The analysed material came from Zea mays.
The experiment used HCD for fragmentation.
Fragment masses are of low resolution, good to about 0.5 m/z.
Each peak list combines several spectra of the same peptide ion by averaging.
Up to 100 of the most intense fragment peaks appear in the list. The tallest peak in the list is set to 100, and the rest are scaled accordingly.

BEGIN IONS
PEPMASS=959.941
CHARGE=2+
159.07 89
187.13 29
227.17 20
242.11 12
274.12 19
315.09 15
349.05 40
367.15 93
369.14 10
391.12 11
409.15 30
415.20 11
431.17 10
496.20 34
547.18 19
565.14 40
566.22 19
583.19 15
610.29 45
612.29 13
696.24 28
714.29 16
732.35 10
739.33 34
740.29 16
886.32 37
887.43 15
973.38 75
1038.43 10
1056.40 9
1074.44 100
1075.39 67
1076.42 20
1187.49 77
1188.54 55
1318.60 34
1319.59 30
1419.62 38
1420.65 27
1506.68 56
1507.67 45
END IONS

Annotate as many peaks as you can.
y3 +FDK 409.15
y4 +S 496.20
y5 +N 610.29
y6 +E 739.33
y7 +F 886.32
y8 +S 973.38
y9 +T 1074.44
y10 +L 1187.49
y11 +M 1318.60
y12 +T 1419.62
y13 +S 1506.68
b2 +EP 227.17
b7 732.35
y3-H2O 391.12
y9-H2O 1056.40
b6-H2O 583.19
b7-H2O 714.29
y6 isotope 740.29
y7 isotope 887.43
y9 isotope 1075.39
y10 isotope 1188.54
y11 isotope 1319.59
y12 isotope 1420.65
y13 isotope 1507.67

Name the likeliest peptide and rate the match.
EPSVSTMLTSFENSFDK (near certain)

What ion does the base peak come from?
The annotation at m/z 1074.44 is y9, which stands for the last 9 residues (TSFENSFDK), charge 1+.

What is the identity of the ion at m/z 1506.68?
The m/z 1506.68 peak is y13, meaning the last 13 residues (STMLTSFENSFDK), charge 1+.

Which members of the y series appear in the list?
y3, y4, y5, y6, y7, y8, y9, y10, y11, y12 and y13.

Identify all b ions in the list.
b2 and b7.